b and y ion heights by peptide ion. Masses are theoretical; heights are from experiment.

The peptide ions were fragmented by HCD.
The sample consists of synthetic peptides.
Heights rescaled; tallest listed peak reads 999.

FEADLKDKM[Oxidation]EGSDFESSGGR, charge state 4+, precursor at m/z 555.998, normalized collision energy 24
175.119 20 y1+
188.601 80 y4++
232.117 150 y5++
232.140 30 y2+
277.118 300 b2+
289.162 320 y3+
296.638 20 y6++
348.155 50 b3+
370.172 20 y7++
376.194 390 y4+
463.182 70 b4+
463.226 999 y5+
494.885 80 b13+++
543.908 60 b14+++
576.266 40 b5+
586.922 160 b15+++
592.269 160 y6+
612.284 10 b10++
615.933 40 b16+++
648.958 80 y18+++
684.311 20 b12++
691.972 20 y19+++
704.361 10 b6+
739.337 10 y7+
741.824 559 b13++
815.359 340 b14++
879.880 180 b15++
923.396 30 b16++
1482.642 10 b13+

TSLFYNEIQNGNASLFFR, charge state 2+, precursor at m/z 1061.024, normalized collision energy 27
175.119 190 y1+
189.087 30 b2+
302.171 190 b3+
322.187 340 y2+
449.239 190 b4+
469.256 500 y3+
582.340 200 y4+
612.303 120 b5+
669.372 400 y5+
726.346 70 b6+
740.409 240 y6+
755.376 20 y13++
836.908 100 y14++
854.452 120 y7+
855.388 260 b7+
910.442 130 y15++
911.473 529 y8+
966.984 80 y16++
968.472 180 b8+
1025.516 649 y9+
1096.531 80 b9+
1153.575 999 y10+
1210.574 30 b10+
1266.659 480 y11+
1395.702 190 y12+
1452.675 60 b13+
1509.745 250 y13+
1672.808 100 y14+

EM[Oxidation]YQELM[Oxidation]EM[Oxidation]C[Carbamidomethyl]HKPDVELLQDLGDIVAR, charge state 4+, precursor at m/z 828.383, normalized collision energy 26
175.119 40 y1+
246.156 70 y2+
277.085 90 b2+
345.224 120 y3+
372.224 40 y7++
440.149 20 b3+
458.309 190 y4+
493.767 70 y9++
550.309 20 y10++
568.207 20 b4+
573.336 180 y5+
630.357 999 y6+
697.250 30 b5+
737.974 40 b17+++
743.441 280 y7+
775.668 30 b18+++
810.334 10 b6+
856.697 70 b20+++
858.468 519 y8+
913.399 10 b22+++
951.741 10 b23+++
986.527 330 y9+
1012.149 50 y25+++
1049.915 50 b16++
1099.611 40 y10+
1106.457 140 b17++
1162.999 130 b18++
1227.028 30 b19++
1284.542 120 b20++

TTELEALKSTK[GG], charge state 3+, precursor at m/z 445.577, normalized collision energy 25
203.103 999 b2+
225.121 130 y3++
261.156 360 y1+
332.145 140 b3+
362.203 100 y2+
445.751 120 y7++
449.235 160 y3+
502.293 549 y8++
566.814 290 y9++
577.330 380 y4+
617.338 150 y10++
645.309 80 b6+
690.414 310 y5+
761.452 500 y6+
890.494 549 y7+
1003.578 140 y8+

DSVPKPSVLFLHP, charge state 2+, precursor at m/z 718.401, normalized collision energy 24
253.130 133 y2+
567.837 599 y10++
660.869 999 b12++
909.519 200 y8+
1134.667 133 y10+
1183.672 200 b11+

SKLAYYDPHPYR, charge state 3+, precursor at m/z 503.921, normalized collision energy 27
175.119 130 y1+
216.134 200 b2+
286.651 110 y4++
329.218 80 b3+
335.177 999 y5++
338.182 10 y2+
392.690 20 y6++
400.255 50 b4+
435.235 629 y3+
474.222 80 y7++
538.264 20 b9++
555.754 190 y8++
563.319 50 b5+
572.294 50 y4+
591.272 230 y9++
647.814 210 y10++
669.347 260 y5+
726.382 20 b6+
784.374 50 y6+
841.409 350 b7+
947.437 70 y7+
1110.500 40 y8+